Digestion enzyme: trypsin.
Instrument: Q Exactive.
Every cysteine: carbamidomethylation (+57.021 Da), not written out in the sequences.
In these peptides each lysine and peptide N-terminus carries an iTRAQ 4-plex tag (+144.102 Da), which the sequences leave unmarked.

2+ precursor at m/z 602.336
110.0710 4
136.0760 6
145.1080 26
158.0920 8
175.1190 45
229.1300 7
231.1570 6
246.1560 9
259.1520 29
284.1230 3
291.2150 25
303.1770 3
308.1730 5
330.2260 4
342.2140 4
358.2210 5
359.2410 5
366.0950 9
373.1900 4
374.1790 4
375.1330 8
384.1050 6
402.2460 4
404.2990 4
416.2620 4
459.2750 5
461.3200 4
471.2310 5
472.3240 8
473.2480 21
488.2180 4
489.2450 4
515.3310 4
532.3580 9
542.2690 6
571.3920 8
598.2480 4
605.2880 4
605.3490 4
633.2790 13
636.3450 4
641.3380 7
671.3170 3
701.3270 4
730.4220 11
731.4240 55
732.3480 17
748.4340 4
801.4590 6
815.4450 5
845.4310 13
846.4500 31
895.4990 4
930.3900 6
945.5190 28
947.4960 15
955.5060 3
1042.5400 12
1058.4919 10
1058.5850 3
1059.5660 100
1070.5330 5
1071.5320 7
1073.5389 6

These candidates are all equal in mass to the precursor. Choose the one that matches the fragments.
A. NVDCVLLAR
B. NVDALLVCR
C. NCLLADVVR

NVDCVLLAR (A).

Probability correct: 0.99
Marked peaks: 145.1080: whole tag, 158.0920: y1-NH3, 175.1190: y1, 229.1300: y2-NH3, 231.1570: a1, 246.1560: y2, 259.1520: b1, 330.2260: a2, 342.2140: y3-NH3, 358.2210: b2, 359.2410: y3, 373.1900: int(CVL), 375.1330: int(VDC), 472.3240: y4, 473.2480: b3, 488.2180: int(DCVL), 571.3920: y5, 605.2880: a4, 633.2790: b4, 731.4240: y6, 732.3480: b5, 845.4310: b6, 846.4500: y7, 945.5190: y8